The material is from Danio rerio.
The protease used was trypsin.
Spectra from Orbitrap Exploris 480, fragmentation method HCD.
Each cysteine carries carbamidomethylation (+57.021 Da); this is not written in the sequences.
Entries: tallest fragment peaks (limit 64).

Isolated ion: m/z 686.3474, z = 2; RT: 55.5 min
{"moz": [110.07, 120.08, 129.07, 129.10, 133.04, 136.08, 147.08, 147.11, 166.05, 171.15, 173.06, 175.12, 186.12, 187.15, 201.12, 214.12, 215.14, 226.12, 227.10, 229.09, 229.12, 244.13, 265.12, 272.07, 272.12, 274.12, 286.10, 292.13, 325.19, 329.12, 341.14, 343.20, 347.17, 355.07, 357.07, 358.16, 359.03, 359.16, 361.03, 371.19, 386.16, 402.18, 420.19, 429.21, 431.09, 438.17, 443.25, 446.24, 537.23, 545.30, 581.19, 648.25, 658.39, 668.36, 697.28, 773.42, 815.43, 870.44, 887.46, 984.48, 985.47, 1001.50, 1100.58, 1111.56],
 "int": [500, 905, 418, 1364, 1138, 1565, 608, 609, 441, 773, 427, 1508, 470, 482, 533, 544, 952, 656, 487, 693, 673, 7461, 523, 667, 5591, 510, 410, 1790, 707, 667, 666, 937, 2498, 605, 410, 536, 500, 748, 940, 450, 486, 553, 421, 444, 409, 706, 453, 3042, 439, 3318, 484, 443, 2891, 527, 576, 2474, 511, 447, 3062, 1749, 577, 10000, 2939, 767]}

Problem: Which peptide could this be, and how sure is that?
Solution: GDVVNNDIVVGDR [99%]

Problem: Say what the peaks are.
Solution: 175.12 = y1; 347.17 = y3; 446.24 = y4; 545.30 = y5; 658.39 = y6; 773.42 = y7; 887.46 = y8; 1001.50 = y9; 1100.58 = y10; 173.06 = b2; 272.12 = b3; 371.19 = b4; 429.21 = y4-NH3; 870.44 = y8-NH3; 984.48 = y9-NH3; 697.28 = b7-NH3; 244.13 = a3; 343.20 = a4; 186.12 = VN-CO internal; 201.12 = DI-CO internal; 214.12 = VN internal; 229.09 = NN internal; 229.12 = DI internal

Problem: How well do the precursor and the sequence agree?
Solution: Calculated m/z 686.3468 implies an error of +0.9 ppm.

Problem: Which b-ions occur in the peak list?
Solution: b2, b3 and b4.

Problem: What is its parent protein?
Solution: Phosphorylase, glycogen, muscle b isoform X1 (pygmb, A0AC58FYK6), residues 628 to 640.

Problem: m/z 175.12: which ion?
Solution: That peak, m/z 175.12, is y1: the last residue (R), charge 1+.